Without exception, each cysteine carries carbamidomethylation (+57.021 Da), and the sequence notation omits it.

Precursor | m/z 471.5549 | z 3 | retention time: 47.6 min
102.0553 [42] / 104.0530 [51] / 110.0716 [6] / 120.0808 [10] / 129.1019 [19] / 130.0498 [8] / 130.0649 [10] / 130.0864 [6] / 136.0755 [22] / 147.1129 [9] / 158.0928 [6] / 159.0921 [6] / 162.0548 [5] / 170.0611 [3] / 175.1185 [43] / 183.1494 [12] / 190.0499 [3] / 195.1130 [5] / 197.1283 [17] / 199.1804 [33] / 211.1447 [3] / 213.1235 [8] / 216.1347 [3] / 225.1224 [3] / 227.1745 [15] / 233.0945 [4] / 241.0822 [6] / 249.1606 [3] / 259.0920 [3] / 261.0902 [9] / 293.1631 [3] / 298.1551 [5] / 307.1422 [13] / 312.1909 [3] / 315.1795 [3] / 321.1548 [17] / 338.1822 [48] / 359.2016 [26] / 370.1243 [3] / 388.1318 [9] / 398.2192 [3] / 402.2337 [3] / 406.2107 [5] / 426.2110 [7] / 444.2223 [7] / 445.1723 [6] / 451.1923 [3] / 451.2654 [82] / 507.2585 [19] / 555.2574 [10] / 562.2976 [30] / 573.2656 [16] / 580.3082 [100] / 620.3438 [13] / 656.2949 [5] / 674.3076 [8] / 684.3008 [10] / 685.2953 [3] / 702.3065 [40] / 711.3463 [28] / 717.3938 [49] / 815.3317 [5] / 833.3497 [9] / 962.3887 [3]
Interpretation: KWQ(+0.98)EEMELYR
Confidence: 98%
Elemental formula: C63H93N15O20S
Share of listed intensity explained: 66%
Cleavages seen: 8 of 9
Protein match: Apolipoprotein A-I (APOA1, P02647)
Order not fixed by the main ion series: K1-W2
What each peak is:
mz,ion
102.0553,imm E
104.0530,imm M
136.0755,imm Y
158.0928,b2(2+)
159.0921,imm W
175.1185,y1
233.0945,internal-EM-CO
241.0822,internal-Q(+0.98)E-H2O
259.0920,internal-Q(+0.98)E
261.0902,internal-EM
298.1551,b2-NH3
315.1795,b2
321.1548,y2-NH3
338.1822,y2
370.1243,internal-Q(+0.98)EE-H2O
388.1318,internal-Q(+0.98)EE
426.2110,b3-H2O
444.2223,b3
445.1723,internal-WQ(+0.98)E
451.2654,y3
555.2574,b4-H2O
562.2976,y4-H2O
573.2656,b4
580.3082,y4
674.3076,a5
684.3008,b5-H2O
702.3065,b5
711.3463,y5
815.3317,b6-H2O
833.3497,b6
962.3887,b7

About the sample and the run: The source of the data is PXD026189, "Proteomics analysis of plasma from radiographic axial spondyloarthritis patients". The sample was obtained from Homo sapiens. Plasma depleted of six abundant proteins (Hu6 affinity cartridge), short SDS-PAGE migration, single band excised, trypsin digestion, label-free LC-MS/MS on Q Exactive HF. Sample details: material: depleted plasma; treatment: adalimumab; clinical group: axial spondyloarthritis, non-responder. The protein sample was treated with trypsin for digestion. Analysis was carried out on Q Exactive HF.